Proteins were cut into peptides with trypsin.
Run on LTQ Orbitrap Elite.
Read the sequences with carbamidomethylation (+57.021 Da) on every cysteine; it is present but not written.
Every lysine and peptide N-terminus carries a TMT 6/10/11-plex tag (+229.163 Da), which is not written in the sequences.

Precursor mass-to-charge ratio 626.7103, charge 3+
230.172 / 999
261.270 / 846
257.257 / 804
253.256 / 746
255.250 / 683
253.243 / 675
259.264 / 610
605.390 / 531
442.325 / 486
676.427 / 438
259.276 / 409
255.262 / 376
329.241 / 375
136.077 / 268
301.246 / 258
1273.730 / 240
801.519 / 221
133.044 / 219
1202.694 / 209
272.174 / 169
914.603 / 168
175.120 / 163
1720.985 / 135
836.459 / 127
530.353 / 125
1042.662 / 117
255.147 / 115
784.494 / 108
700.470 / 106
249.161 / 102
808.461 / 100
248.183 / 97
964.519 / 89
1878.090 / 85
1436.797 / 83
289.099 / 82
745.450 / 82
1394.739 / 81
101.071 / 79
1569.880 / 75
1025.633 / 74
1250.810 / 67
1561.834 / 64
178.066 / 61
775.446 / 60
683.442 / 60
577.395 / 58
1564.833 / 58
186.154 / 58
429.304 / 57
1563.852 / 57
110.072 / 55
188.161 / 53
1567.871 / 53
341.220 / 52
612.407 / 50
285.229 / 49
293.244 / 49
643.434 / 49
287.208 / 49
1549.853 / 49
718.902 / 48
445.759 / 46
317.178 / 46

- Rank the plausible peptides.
  VLYACQLTAKPR, probability 99%

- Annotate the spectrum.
  230.172: cleaved tag, 605.390: b3, 442.325: b2, 676.427: b4, 329.241: b1, 136.077: imm(Y), 301.246: a1, 1273.730: y9, 801.519: y5, 133.044: imm(C(cam)), 1202.694: y8, 272.174: y2, 914.603: y6, 175.120: y1, 836.459: b5, 530.353: internal TAK, 1042.662: y7, 255.147: y2-NH3, 784.494: y5-NH3, 700.470: y4, 808.461: a5, 964.519: b6, 1436.797: y10, 101.071: imm(Q), 1025.633: y7-NH3, 775.446: y11++, 683.442: y4-NH3, 577.395: a3, 612.407: y3-NH3, 643.434: internal LTAK, 718.902: y10++